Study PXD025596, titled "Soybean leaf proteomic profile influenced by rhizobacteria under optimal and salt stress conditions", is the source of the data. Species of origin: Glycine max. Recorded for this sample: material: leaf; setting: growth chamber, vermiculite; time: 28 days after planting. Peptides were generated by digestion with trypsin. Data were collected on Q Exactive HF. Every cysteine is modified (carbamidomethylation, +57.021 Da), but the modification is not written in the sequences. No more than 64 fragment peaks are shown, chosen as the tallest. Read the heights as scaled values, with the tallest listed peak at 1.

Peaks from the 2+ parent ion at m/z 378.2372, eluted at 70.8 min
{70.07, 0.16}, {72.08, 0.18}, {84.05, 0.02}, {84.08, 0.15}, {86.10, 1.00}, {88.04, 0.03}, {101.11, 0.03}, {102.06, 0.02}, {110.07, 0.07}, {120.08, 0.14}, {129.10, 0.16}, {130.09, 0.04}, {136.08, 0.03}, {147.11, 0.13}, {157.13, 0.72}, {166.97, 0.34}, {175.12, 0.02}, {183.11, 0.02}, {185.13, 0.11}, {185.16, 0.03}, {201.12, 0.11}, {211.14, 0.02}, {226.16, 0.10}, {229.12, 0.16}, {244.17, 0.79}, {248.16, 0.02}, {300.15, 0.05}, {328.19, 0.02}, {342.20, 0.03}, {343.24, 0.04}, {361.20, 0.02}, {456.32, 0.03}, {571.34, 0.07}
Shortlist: {"ALDLVPK": "98%"}
Modifications: none | Chemical formula: C35H62N8O10 | Error: +1.3 ppm | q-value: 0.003 | Order taken from the database: A1-L2
Fragment annotation: 86.10 = immonium L/I, 244.17 = y2, 157.13 = a2, 72.08 = immonium V, 70.07 = immonium P, 129.10 = y1-18, 229.12 = internal LD, 84.08 = immonium K-17, 147.11 = y1, 201.12 = internal LD-28, 185.13 = b2, 226.16 = y2-18, 571.34 = y5, 300.15 = b3, 130.09 = y1-17, 343.24 = y3, 88.04 = immonium D, 101.11 = immonium K, 456.32 = y4, 342.20 = internal LDL, 328.19 = internal DLV